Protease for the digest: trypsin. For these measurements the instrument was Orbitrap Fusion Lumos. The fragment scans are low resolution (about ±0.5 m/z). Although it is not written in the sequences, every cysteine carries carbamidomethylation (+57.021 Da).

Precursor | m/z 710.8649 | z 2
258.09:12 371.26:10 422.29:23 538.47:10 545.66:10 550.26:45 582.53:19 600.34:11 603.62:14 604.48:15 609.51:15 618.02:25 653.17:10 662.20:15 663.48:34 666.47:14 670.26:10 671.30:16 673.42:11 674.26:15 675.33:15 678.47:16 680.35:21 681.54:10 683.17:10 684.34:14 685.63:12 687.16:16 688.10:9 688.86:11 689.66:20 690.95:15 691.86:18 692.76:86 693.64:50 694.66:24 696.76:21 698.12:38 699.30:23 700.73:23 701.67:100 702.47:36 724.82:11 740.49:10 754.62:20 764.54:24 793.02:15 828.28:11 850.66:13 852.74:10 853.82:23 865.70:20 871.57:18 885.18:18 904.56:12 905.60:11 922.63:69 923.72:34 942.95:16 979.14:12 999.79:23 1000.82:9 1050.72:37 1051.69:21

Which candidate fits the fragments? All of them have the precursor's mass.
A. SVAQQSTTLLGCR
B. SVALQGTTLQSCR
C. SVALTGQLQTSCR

Answer: B

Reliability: secure, 99%
Explained peaks:
b4 371.26
y3 422.29
b6-H2O 538.47
y4 550.26
y10++ 582.53
y11++ 618.02
y5 663.48
precursor-H2O++ 701.67
b8-H2O 740.49
y6 764.54
y7 865.70
b9 871.57
y8 922.63
y8 iso1 923.72
b10 999.79
b10 iso1 1000.82
y9 1050.72
y9 iso1 1051.69